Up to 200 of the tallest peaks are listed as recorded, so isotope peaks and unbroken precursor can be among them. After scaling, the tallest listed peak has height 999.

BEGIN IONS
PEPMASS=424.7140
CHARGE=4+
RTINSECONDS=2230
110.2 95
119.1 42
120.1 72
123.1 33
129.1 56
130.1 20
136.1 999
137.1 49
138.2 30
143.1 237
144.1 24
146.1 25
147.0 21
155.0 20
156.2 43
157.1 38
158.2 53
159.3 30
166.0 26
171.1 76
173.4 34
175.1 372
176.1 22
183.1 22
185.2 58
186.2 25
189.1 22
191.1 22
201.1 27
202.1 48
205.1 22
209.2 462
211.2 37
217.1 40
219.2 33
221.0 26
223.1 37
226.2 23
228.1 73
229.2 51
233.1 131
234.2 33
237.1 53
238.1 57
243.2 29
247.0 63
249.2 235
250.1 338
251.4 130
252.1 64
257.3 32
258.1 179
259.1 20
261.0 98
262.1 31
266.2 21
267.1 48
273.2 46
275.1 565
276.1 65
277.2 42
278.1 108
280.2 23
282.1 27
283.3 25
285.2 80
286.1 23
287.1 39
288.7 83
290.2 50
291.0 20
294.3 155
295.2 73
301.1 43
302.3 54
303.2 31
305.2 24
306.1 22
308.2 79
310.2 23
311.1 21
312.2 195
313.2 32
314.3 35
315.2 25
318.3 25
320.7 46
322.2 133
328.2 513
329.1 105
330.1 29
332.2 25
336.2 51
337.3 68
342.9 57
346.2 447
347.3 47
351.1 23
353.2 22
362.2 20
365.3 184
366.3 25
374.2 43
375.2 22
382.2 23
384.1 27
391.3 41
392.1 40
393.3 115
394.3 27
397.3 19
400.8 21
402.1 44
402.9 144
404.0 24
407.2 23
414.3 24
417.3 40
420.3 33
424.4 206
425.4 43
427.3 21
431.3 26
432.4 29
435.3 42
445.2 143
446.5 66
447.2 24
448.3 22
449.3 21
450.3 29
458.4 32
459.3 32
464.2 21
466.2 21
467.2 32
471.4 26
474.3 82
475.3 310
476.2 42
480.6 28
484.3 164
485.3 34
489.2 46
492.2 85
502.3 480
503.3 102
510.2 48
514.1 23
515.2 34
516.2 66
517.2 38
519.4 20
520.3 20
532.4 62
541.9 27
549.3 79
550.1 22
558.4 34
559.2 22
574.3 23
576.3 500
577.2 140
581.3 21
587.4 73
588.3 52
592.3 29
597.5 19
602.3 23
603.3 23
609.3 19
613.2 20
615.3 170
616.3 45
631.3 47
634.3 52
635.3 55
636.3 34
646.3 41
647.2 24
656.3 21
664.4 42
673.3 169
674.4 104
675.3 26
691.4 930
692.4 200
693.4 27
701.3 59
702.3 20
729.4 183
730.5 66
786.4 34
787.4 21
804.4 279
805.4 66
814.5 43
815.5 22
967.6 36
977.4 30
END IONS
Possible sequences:
1) HHAVGLNYIDTYHR | firm, 99%
Mods: none
Molecular formula: C76H110N24O21
Explained intensity: 48%
Bonds covered: 12 of 13
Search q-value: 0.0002
Stretches of unproven order: none
Identified fragments:
y1	175.1
y2	312.2
y3	475.3
y4	576.3
y4^2	288.7
y5	691.4
y6	804.4
y6^2	402.9
b2	275.1
b3	346.2
b4	445.2
b5	502.3
b6	615.3
b7	729.4
b7^2	365.3
y2-H2O	294.3
y5-H2O	673.3
b3-H2O	328.2
a5	474.3
y7^2 or b5-H2O	484.3
imm(Y)	136.1
y3 M+1	476.2
y4 M+1	577.2
b6 M+1	616.3
y5 M+1	692.4
b7 M+1	730.5
y6 M+1	805.4

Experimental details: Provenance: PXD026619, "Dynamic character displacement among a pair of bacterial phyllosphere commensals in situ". The study covers Rhizobium sp. Leaf68 and Sphingomonas sp. Leaf257. Digest: trypsin. The measurements used Orbitrap Fusion as the mass spectrometer and HCD for fragmentation. Low-resolution MS/MS; allow 0.5 m/z on fragment masses.